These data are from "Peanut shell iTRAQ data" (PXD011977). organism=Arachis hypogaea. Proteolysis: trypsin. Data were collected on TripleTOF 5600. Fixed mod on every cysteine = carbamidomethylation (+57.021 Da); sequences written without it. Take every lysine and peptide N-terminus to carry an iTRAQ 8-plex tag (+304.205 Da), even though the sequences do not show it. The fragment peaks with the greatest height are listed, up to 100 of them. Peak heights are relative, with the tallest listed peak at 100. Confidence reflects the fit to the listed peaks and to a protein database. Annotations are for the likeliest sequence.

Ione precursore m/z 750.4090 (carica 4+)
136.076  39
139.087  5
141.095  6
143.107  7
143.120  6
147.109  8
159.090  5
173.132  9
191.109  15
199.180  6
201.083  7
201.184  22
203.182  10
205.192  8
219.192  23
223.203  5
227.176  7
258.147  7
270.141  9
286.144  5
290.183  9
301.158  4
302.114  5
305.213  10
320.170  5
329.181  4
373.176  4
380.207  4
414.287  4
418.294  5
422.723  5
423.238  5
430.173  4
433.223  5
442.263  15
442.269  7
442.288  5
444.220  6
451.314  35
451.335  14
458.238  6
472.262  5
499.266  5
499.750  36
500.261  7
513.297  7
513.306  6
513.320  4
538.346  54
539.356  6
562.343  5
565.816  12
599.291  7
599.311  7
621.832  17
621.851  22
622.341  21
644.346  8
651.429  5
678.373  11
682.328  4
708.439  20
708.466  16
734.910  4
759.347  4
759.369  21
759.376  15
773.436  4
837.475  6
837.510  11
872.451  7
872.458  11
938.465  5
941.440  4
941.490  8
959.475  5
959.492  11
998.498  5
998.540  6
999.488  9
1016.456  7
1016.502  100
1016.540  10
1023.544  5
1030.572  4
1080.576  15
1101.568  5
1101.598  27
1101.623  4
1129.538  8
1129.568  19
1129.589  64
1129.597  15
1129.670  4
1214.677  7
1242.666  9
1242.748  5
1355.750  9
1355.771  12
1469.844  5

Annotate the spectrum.
451.314 -> y1 +K | 538.346 -> y2 +S | 651.429 -> y3 +I | 708.466 -> y4 +G | 837.510 -> y5 +E | 1023.544 -> y7 +DA | 1080.576 -> y8 +G | 622.341 -> y21⁴⁺ | 442.269 -> b1 +H | 513.306 -> b2 +A | 644.346 -> b3 +M | 759.376 -> b4 +D | 872.458 -> b5 +L | 959.492 -> b6 +S | 1016.502 -> b7 +G | 1129.597 -> b8 +L | 1242.666 -> b9 +L | 621.851 -> b9²⁺ | 1355.771 -> b10 +L | 941.490 -> b6-H2O | 998.498 -> b7-H2O | 499.750 -> b7-H2O²⁺ | 1101.598 -> a8 | 1214.677 -> a9 | 136.076 -> imm(Y) | 305.213 -> intact tag

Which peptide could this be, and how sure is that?
HAMDLSGLLLLYSSLGDAEGISK
Confidence in the match: secure